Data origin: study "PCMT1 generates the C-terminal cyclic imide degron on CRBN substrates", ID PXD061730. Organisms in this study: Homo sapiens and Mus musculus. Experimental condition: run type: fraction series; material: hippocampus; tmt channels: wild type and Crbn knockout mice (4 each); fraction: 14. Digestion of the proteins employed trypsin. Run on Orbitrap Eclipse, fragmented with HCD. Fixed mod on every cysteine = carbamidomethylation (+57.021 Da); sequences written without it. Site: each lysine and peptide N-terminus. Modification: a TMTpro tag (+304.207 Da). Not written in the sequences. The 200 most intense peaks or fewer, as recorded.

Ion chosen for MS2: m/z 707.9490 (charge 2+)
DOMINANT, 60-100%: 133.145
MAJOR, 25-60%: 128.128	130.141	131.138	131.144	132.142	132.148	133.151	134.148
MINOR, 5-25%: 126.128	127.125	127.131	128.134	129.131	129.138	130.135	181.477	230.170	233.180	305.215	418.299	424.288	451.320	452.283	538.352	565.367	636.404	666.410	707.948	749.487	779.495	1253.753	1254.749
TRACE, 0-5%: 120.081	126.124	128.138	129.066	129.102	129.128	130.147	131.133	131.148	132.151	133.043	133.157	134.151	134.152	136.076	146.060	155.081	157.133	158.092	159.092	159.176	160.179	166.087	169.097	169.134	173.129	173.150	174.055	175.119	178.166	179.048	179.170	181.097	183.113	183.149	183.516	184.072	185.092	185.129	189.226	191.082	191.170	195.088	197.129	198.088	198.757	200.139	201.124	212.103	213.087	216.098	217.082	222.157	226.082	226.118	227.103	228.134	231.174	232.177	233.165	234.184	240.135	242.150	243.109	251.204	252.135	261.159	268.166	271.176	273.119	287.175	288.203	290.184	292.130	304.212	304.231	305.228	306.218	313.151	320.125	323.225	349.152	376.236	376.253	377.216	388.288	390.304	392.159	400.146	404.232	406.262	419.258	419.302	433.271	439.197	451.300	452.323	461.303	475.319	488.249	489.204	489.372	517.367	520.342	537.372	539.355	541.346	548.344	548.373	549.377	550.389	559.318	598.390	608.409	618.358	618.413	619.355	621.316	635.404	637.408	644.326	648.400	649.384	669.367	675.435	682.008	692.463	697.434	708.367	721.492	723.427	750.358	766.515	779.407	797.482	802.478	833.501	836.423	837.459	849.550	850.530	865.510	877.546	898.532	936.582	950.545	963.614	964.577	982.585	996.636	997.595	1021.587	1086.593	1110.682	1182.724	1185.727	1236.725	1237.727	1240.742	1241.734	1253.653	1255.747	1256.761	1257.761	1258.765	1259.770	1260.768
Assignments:
m/z 133.15: reporter ion
m/z 134.15: reporter ion
m/z 131.14: reporter ion
m/z 132.15: reporter ion
m/z 131.14: reporter ion
m/z 132.14: reporter ion
m/z 133.15: reporter ion
m/z 130.14: reporter ion
m/z 128.13: reporter ion
m/z 129.14: reporter ion
m/z 130.14: reporter ion
m/z 126.13: reporter ion
m/z 127.13: reporter ion
m/z 129.13: reporter ion
m/z 127.13: reporter ion
m/z 452.28: b1
m/z 636.40: b3
m/z 128.13: reporter ion
m/z 451.32: y1
m/z 305.22: tag ion
m/z 565.37: b2
m/z 749.49: b4
m/z 538.35: y2
m/z 707.95: parent^2+
m/z 424.29: a1
m/z 666.41: y3
m/z 779.50: y4
m/z 850.53: y5
m/z 877.55: b5
m/z 120.08: Imm-F
m/z 963.61: y6
m/z 649.38: y3-NH3
m/z 964.58: b6
m/z 537.37: a2
m/z 608.41: a3
m/z 721.49: a4
m/z 452.32: y1 isotope
m/z 849.55: a5
m/z 648.40: y3-H2O
m/z 936.58: a6
m/z 134.15: reporter ion
m/z 306.22: tag ion isotope
m/z 129.13: reporter ion
m/z 216.10: internal QS
m/z 128.14: reporter ion
m/z 131.15: reporter ion
m/z 134.15: reporter ion
m/z 637.41: b3 isotope
m/z 242.15: internal LQ
m/z 126.12: reporter ion
m/z 133.16: reporter ion
m/z 132.15: reporter ion
m/z 833.50: y5-NH3
m/z 520.34: y2-H2O
m/z 185.13: internal LA
m/z 539.36: y2 isotope
m/z 198.09: internal QS-H2O
m/z 157.13: internal LA-CO
m/z 130.15: reporter ion
m/z 131.13: reporter ion
Potential peptides:
1. FLALQSK, probability 0.99
PTMs: only the fixed ones | Chemical formula: C54[13C]14H113N11[15N]4O16 | Monoisotopic mass: 1413.8841 Da | Matched intensity: 77% | Bond coverage: 6 of 6 | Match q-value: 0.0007 | Measured neutral mass: 1413.883 Da | Residues the ladder does not order: none